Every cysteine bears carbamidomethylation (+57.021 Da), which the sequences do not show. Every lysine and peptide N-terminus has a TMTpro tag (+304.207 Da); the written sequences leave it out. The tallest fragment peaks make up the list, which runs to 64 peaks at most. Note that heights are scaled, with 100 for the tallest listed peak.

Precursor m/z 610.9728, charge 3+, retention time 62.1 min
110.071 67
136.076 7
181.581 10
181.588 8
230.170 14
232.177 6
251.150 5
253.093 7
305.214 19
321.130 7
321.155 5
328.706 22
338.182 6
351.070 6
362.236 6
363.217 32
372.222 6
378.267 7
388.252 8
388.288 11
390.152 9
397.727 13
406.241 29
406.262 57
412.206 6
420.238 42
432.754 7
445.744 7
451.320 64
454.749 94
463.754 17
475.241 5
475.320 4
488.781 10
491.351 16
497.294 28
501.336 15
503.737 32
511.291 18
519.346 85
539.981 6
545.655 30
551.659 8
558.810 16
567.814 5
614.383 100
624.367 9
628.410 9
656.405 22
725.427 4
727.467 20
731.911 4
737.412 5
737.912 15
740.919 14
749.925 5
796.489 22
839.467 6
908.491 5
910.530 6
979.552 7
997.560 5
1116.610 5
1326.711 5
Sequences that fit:
  TIHS(+79.97)NS(+79.97)IYK	0.99
Mods: phosphorylation on S4 and phosphorylation on S6; Chemical formula: C63[13C]14H127N15[15N]4O27P2; Calculated monoisotopic mass: 1829.8975 Da; Cleavages seen: 7 of 8; Protein: AP2 domain transcription factor (PF3D7_0604100, C6KSN9); Neutral mass: 1829.897 Da
Annotation: 110.071 Imm-H, 136.076 Imm-Y, 251.150 int(IH), 305.214 cleaved tag, 328.706 b3++, 363.217 b4-H3PO4++, 378.267 a1+, 406.262 b1+, 412.206 b4++, 420.238 b5-H3PO4++, 451.320 y1+, 491.351 a2+, 501.336 b2-H2O+, 503.737 b6-H3PO4++, 519.346 b2+, 614.383 y2+, 628.410 a3+, 656.405 b3+, 725.427 b4-H3PO4+, 727.467 y3+, 796.489 y4-H3PO4+, 839.467 b5-H3PO4+, 910.530 y5-H3PO4+

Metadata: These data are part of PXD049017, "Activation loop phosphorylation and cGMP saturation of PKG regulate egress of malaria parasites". Taxonomy: Plasmodium falciparum 3D7. Recorded for this sample: strain: 3D7; material: schizonts; treatment: compound 2 for 2 h then washout for 15 min; extract: phosphopeptides (SMOAC TiO2 and Fe-NTA), high pH reversed-phase fraction; tmt mix: PKG-GFP control, pkg T695A and pkg T695E lines (rapamycin treated), 3 biological x 2 technical replicates; fraction: 4. The digesting enzyme was trypsin. The peptide ions were fragmented by HCD; the mass spectrometer was Orbitrap Eclipse.